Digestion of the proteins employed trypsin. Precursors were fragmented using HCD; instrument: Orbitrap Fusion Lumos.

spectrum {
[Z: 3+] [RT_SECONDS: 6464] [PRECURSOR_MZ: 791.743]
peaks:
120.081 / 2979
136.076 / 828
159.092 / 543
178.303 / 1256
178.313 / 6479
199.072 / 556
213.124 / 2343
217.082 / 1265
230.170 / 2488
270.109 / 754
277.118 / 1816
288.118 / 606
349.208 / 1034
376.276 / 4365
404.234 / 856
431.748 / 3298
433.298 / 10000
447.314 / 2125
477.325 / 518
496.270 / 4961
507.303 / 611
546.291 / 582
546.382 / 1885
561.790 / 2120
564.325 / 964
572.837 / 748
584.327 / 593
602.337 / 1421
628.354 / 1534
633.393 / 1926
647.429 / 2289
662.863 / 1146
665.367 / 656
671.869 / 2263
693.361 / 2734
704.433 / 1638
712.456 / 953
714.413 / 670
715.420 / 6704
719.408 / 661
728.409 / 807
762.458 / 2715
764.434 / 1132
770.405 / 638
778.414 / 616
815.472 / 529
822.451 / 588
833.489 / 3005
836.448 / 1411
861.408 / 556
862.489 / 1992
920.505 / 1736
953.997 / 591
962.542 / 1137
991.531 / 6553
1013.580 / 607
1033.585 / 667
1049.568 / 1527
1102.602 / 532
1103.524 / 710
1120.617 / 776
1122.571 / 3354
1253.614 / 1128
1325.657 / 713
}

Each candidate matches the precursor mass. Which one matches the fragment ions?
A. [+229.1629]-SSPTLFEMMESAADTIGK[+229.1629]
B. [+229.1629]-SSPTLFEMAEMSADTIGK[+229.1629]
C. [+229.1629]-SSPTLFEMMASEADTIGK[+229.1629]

Candidate C: [+229.1629]-SSPTLFEMMASEADTIGK[+229.1629]. Matched ions (b and y): 14 for A, 12 for B and 16 for C.

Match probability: 0.99
Fragment annotation:
y1: 376.28
y2: 433.30
y3: 546.38
y4: 647.43
y5: 762.46
y6: 833.49
y7: 962.54
y8: 1049.57
y9: 1120.62
b2: 404.23
b4: 602.34
b5: 715.42
b6: 862.49
b7: 991.53
b8: 1122.57
b9: 1253.61
y9-H2O: 1102.60
b4-H2O: 584.33
int. SE-H2O: 199.07
int. SE: 217.08
int. ASE-H2O: 270.11
int. FE: 277.12
int. ASE: 288.12
Imm-F: 120.08
whole tag: 230.17
Probable second peptide in the scan: [+229.1629]-RVSAGLAENQSLSEAWAK[+229.1629]/3 at m/z 792.44, with y2 447.31, y3 633.39, y4 704.43, y6 920.51, y7 1033.59